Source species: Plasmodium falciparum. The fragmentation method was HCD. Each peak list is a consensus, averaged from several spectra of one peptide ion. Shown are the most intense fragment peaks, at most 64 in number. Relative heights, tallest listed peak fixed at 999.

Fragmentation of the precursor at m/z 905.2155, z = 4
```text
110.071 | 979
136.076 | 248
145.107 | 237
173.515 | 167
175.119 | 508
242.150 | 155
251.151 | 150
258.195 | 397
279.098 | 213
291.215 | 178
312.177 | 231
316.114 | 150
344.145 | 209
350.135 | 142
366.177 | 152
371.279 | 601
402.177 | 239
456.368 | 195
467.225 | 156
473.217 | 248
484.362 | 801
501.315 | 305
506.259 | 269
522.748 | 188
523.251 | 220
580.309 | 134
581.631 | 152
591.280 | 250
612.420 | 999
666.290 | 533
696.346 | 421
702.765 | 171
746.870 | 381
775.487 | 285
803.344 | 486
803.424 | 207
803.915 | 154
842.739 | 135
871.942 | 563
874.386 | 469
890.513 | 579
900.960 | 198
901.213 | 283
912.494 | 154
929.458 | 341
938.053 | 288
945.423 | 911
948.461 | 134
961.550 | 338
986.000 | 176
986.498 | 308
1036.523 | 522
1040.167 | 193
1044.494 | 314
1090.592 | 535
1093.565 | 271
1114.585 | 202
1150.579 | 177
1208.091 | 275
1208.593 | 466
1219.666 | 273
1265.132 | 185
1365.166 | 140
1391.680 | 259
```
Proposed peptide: [iTRAQ4plex]-LLLQYDAEIDDITLDHLTPLHVAAHC[Carbamidomethyl]GHHR [0.99]
Intensity explained: 84%
Bond coverage: 25 of 29
Annotation: y1 +R at 175.119 | y2 +H at 312.177 | y4 +GH at 506.259 | y5 +C[Carbamidomethyl] at 666.290 | y6 +H at 803.344 | y6(2+) at 402.177 | y7 +A at 874.386 | y8 +A at 945.423 | y8(2+) at 473.217 | y9 +V at 1044.494 | y9(2+) at 522.748 | y10(2+) +H at 591.280 | y12 +PL at 1391.680 | y12(2+) at 696.346 | y13(2+) +T at 746.870 | y15(2+) +HL at 871.942 | y15(3+) at 581.631 | y16(2+) +D at 929.458 | y17(2+) +L at 986.000 | y18(2+) +T at 1036.523 | y20(2+) +DI at 1150.579 | y21(2+) +D at 1208.091 | y25(3+) at 948.461 | b1 +[iTRAQ4plex]-L at 258.195 | b2 +L at 371.279 | b3 +L at 484.362 | b4 +Q at 612.420 | b5 +Y at 775.487 | b6 +D at 890.513 | b7 +A at 961.550 | b8 +E at 1090.592 | a3 at 456.368 | prec-NH3(4+) at 900.960 | internal LQ at 242.150 | internal HL at 251.151 | internal YD at 279.098 | internal DAE at 316.114 | internal IDD at 344.145 | internal YDA at 350.135 | internal LDH at 366.177 | internal TLDH at 467.225 | imm H at 110.071 | imm Y at 136.076 | intact tag at 145.107 | y9(2+)+i at 523.251 | prec-NH3(4+)+i at 901.213 | y17(2+)+i at 986.498 | y21(2+)+i at 1208.593